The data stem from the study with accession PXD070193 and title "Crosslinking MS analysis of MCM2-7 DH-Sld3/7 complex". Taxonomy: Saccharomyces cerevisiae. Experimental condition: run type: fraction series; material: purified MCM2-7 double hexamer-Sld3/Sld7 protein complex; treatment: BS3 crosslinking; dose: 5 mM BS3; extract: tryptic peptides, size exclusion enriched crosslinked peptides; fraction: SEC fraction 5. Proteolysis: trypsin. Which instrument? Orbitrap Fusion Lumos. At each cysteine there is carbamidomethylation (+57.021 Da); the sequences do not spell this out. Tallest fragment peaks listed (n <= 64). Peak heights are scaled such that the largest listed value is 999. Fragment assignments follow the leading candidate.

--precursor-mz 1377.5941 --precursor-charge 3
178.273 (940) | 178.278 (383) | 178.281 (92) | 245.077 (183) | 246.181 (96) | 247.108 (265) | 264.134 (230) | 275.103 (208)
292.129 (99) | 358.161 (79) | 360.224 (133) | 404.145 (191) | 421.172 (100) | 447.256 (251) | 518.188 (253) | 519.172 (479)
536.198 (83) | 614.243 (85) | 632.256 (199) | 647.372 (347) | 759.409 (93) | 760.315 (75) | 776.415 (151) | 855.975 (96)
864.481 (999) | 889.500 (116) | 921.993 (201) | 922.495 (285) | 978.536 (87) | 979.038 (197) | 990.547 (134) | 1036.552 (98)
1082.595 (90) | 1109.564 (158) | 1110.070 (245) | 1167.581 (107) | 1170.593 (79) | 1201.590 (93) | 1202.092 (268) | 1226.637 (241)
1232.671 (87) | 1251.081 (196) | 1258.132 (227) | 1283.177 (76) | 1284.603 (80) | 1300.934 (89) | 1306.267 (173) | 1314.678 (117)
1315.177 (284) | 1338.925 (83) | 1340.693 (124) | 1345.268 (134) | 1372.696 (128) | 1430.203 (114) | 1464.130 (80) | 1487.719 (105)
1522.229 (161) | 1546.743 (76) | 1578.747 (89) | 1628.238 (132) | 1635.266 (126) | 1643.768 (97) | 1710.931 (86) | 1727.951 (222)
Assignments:
mz,ion
245.077,internal-ED
246.181,y2
264.134,a2
275.103,b2-NH3
292.129,b2
358.161,internal-EDL
360.224,y3
404.145,b3-NH3
421.172,b3
447.256,y4
518.188,b4-H2O
519.172,b4-NH3
536.198,b4
632.256,b5-NH3
647.372,y6
759.409,y13++
760.315,b6-H2O
776.415,y7
855.975,y15-NH3++
864.481,y15++
889.500,y8
921.993,y16++
922.495,y16++ 13C
978.536,y17++
979.038,y17++ 13C
990.547,y9
1109.564,y19++
1110.070,y19++ 13C
1201.590,y21-H3PO4++
1202.092,y21-H3PO4++ 13C
1232.671,y11
1258.132,y22-H3PO4++
1314.678,y23-H3PO4++
1315.177,y23-H3PO4++ 13C
1710.931,y15-NH3
1727.951,y15
Plausible peptides:
1) QYEDLENS[Phospho]DDDLLS[Phospho]DM[Oxidation]DIDPLREELTLESLSNVK picked at isotope +1 (95%)
Elemental formula: C166H267N41O75P2S
Source protein: DNA replication licensing factor MCM2 (MCM2, P29469)
Location: 157-190
Organism: Saccharomyces cerevisiae
Precursor neutral mass: 4129.760 Da (M+1 peak)
Order not fixed by the main ion series: Q1-Y2, L5-D15, M16-D17, P20-L21, R22-E23, E24-L25, S29-L30, V33-K34